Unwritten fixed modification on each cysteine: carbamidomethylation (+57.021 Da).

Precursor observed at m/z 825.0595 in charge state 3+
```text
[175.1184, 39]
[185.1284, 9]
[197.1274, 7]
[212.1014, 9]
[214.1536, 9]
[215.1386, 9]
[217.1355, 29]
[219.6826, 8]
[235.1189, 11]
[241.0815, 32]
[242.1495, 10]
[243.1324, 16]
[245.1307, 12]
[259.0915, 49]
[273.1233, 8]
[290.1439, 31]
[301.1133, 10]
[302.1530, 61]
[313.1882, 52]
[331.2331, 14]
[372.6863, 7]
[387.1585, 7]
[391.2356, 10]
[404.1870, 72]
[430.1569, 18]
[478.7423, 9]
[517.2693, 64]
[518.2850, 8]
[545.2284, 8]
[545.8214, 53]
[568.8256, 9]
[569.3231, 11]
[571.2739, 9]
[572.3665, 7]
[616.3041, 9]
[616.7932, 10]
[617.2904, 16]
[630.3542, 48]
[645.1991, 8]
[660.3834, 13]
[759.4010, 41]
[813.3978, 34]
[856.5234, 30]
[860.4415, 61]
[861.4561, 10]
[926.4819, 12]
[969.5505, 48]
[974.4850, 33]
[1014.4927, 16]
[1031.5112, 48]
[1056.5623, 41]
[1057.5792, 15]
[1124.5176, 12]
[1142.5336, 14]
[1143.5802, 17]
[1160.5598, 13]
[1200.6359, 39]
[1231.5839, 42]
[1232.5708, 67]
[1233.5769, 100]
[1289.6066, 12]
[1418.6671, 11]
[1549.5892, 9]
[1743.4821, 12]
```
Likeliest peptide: IAQLEEELEEEQ(deam)GNTELINDR (probable) / IAQLEEELEEEQGNTELINDR picked at isotope +1 (unlikely)
Molecular formula: C102H165N27O44; Precursor mass error: +2.5 ppm; Explained intensity: 50%; Backbone bonds with an ion: 16 of 20; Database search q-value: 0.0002; Source protein: Myosin-9 (Myh9, Q8VDD5); Taxon: Mus musculus; Observed mass: 2472.157 Da
Annotation for the leading candidate: y1 = 175.12 | b2 = 185.13 | int QL-CO = 214.15 | int LE-CO = 215.14 | int EE-H2O = 241.08 | int QL = 242.15 | int LE = 243.13 | int EE = 259.09 | y2-NH3 = 273.12 | y2 = 290.14 | int Q(deam)GN = 301.11 | b3 = 313.19 | y3-NH3 = 387.16 | y3 = 404.19 | int EQ(deam)GN = 430.16 | y8-H2O^2 = 478.74 | y4 = 517.27 | y5 = 630.35 | y6 = 759.40 | b7 = 813.40 | y7 = 860.44 | b8 = 926.48 | y8 = 974.49 | y9-NH3 = 1014.49 | y9 = 1031.51 | y10-H2O = 1142.53 | y10 = 1160.56 | y11 = 1289.61 | y12 = 1418.67

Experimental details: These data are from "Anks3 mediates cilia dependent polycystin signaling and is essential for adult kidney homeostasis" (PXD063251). Source organism: Mus musculus. Experimental condition: strain: Pkd1 flox/flox; Pax8rtTA; TetOCre; material: primary kidney cell culture; extract: anti-Anks3 immunoprecipitate, 75 kDa gel band. The sample was digested using trypsin. Spectra from Q Exactive Plus.